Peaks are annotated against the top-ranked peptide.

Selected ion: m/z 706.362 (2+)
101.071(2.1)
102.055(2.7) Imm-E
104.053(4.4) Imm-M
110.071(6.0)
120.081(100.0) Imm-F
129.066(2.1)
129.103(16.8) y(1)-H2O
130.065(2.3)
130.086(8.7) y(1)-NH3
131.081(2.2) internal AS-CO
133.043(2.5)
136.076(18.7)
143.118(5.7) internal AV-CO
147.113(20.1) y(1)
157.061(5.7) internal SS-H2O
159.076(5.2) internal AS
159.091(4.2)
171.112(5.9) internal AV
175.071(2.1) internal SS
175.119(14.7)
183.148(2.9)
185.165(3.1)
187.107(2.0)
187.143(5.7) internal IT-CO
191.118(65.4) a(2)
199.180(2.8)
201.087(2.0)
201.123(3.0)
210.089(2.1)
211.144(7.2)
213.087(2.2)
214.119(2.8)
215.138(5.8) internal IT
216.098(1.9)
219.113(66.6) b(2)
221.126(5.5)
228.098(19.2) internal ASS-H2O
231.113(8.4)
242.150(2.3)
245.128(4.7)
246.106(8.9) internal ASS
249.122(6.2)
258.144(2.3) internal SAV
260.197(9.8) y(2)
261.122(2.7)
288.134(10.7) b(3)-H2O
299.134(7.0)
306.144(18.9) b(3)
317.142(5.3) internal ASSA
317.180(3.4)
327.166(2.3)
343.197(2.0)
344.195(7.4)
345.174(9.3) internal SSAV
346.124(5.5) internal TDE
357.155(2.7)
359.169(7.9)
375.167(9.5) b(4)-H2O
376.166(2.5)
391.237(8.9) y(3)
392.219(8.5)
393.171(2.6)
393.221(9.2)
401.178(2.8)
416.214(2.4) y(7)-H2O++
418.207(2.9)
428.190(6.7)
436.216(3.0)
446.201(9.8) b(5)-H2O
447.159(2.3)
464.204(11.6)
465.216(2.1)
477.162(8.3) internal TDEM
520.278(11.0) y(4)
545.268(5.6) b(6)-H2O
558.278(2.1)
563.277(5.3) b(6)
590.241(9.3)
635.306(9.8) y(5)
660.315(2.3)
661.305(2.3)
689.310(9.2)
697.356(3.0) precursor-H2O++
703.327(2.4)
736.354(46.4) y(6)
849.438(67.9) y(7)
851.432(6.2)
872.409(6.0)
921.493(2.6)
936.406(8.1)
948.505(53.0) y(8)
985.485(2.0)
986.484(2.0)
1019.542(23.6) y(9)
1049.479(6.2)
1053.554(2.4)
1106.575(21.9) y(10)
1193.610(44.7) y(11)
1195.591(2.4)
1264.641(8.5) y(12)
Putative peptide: FASSAVITDEMIK
ID confidence: 0.99
Theoretical neutral mass: 1410.7065 Da; Share of listed intensity explained: 74%; Bond coverage: 12 of 12; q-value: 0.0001; Precursor neutral mass: 1410.709 Da; Order not shown by the fragments: none

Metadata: Digest: trypsin.